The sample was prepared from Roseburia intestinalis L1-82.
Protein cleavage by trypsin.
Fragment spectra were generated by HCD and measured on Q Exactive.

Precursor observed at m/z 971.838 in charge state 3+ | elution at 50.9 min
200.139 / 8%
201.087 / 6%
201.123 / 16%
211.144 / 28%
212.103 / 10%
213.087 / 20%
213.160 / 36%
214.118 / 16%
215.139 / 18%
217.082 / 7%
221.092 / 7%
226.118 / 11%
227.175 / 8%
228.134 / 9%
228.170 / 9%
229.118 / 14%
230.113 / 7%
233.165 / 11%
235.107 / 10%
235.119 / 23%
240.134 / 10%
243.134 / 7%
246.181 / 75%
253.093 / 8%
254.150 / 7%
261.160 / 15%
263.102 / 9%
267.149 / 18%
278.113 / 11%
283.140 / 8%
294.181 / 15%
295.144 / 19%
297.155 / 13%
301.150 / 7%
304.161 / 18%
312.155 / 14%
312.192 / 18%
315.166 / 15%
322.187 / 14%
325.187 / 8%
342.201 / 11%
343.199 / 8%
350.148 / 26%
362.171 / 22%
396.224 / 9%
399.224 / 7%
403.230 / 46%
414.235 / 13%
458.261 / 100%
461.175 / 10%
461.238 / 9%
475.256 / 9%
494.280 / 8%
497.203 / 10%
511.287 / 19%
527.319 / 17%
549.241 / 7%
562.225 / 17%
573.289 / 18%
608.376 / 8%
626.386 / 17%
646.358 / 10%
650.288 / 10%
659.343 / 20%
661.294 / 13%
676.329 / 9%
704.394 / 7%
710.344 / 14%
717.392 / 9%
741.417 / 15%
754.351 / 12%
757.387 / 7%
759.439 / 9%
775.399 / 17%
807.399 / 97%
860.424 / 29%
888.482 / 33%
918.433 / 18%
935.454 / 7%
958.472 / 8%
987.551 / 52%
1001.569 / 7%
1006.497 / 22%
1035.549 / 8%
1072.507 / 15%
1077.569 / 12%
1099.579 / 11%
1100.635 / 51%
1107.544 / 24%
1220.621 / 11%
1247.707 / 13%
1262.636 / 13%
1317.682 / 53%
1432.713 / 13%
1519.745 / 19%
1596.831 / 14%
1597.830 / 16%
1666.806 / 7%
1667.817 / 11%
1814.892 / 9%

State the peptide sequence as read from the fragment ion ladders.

From precursor m/z 971.838 and charge 3+, the neutral mass comes to 2912.492 Da.

Series: y; read from: C-terminus; start: water plus a proton (19.018):
y2 246.181: +227.163 = a gap that could be K + V
y4 458.261: +212.080 = a gap that could be D + P
y5 573.289: +115.028 = D
y6 710.344: +137.055 = H
y7 807.399: +97.055 = P
y8 935.454: +128.055 = Q
y9 1006.497: +71.043 = A
y10 1107.544: +101.047 = T
y11 1220.621: +113.077 = L/I
y12 1317.682: +97.061 = P
y13 1432.713: +115.031 = D
y14 1519.745: +87.032 = S
y15 1666.806: +147.061 = F
Step from the last y ion to MH+: 1246.69 = residues not identified by this step

b fragments, read from the N-terminus, starting with one proton (1.007):
b2 213.160: +212.153 = a gap that could be L/I + V
b3 342.201: +129.041 = E
b4 399.224: +57.023 = G
b5 527.319: +128.095 = K
b6 626.386: +99.067 = V
b7 741.417: +115.031 = D
b8 888.482: +147.065 = F
b9 987.551: +99.069 = V
b10 1100.635: +113.084 = L/I
b11 1247.707: +147.072 = F
b? 1596.831: +349.124 = a gap that could be W + Y

These steps get as far as [212.153 Da]EGKVDFVLFFSDPLTAQPHD[212.080 Da][227.163 Da], leaving the gaps open. Each L may be isoleucine.

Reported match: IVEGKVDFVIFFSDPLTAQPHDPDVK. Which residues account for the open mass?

212.153: IV, 212.152 by calculation
212.080: PD, 212.080 by calculation
227.163: VK, 227.163 by calculation
The whole peptide comes to 2912.496 Da, against 2912.492 measured.

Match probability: 99%
Annotation: [(201.123, "int VE-CO"), (211.144, "int PL"), (213.087, "int DP"), (213.160, "b2"), (215.139, "int LT"), (226.118, "int QP"), (228.170, "y2-H2O"), (229.118, "int VE"), (233.165, "int IF-CO"), (235.107, "int FS"), (235.119, "int PH"), (246.181, "y2"), (253.093, "int HD"), (261.160, "int IF"), (263.102, "int DF"), (267.149, "int FF-CO"), (283.140, "int TAQ-H2O"), (294.181, "int PLT-H2O"), (295.144, "int FF"), (297.155, "int AQP"), (301.150, "int TAQ"), (312.155, "int PDV"), (312.192, "int PLT"), (315.166, "int EGK"), (342.201, "b3"), (343.199, "y3-H2O"), (350.148, "int PHD"), (362.171, "int VDF"), (399.224, "b4"), (414.235, "int VEGK"), (458.261, "y4"), (461.238, "int VDFV"), (475.256, "int DFVI"), (494.280, "b9++"), (497.203, "int FFSD"), (511.287, "int PLTAQ"), (527.319, "b5"), (562.225, "int PHDPD"), (573.289, "y5"), (608.376, "b6-H2O"), (626.386, "b6"), (659.343, "y12++"), (661.294, "int PHDPDV"), (710.344, "y6"), (741.417, "b7"), (807.399, "y7"), (888.482, "b8"), (918.433, "y8-NH3"), (935.454, "y8"), (987.551, "b9"), (1006.497, "y9"), (1100.635, "b10"), (1107.544, "y10"), (1220.621, "y11"), (1247.707, "b11"), (1317.682, "y12"), (1432.713, "y13"), (1519.745, "y14"), (1596.831, "b14"), (1597.830, "b14 13C"), (1666.806, "y15"), (1667.817, "y15 13C")]